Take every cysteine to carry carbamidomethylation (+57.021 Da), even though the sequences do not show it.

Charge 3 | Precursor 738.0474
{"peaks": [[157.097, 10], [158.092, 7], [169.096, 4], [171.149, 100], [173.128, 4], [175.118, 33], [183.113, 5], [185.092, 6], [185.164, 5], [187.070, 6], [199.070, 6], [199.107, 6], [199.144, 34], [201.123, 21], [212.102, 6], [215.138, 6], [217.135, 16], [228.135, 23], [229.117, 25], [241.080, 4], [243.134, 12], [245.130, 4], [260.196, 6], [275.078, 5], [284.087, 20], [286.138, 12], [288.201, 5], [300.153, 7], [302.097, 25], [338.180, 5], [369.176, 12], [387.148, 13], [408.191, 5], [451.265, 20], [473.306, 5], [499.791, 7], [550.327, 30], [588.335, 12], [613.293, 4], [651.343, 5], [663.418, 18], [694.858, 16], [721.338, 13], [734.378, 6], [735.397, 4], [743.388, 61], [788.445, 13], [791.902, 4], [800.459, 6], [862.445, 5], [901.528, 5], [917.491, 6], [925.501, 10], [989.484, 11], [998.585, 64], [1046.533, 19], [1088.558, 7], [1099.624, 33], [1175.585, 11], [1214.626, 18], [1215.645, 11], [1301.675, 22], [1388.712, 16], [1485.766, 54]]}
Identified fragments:
- 157.097: int. PS-28
- 158.092: y1-17
- 171.149: a2
- 175.118: y1
- 185.092: int. PS
- 187.070: int. EG
- 199.107: int. TP
- 199.144: b2
- 201.123: int. VE-28
- 212.102: int. NP
- 228.135: int. LN
- 229.117: int. VE
- 284.087: int. EGD-18
- 286.138: int. VEG
- 300.153: int. TPT
- 302.097: int. EGD
- 338.180: y2
- 387.148: int. PSSD
- 451.265: y3
- 499.791: y8(2+)
- 550.327: y4
- 651.343: y11(2+)
- 663.418: y5
- 694.858: y12(2+)
- 734.378: y13-18(2+)
- 743.388: y13(2+)
- 791.902: y14-17(2+)
- 901.528: y7
- 998.585: y8
- 1099.624: y9
- 1301.675: y11
- 1388.712: y12
- 1485.766: y13
Top candidate: VVEGDLNPSSDTPTHLVLYR
Assignment confidence: 99%
Other candidates: none in contention
Mods: none; Chemical formula: C97H154N26O33; Monoisotopic mass: 2211.1172 Da; Error: +1.4 ppm; Share of listed intensity explained: 74%; Observed mass: 2211.120 Da; Order not fixed by the main ion series: E3-N7, S10-D11, T14-H15

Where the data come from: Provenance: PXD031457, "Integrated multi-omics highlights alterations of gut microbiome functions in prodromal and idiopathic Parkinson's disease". Experimental condition: organism: human gut metagenome; material: feces. Protease: trypsin. Spectra from Q Exactive HF.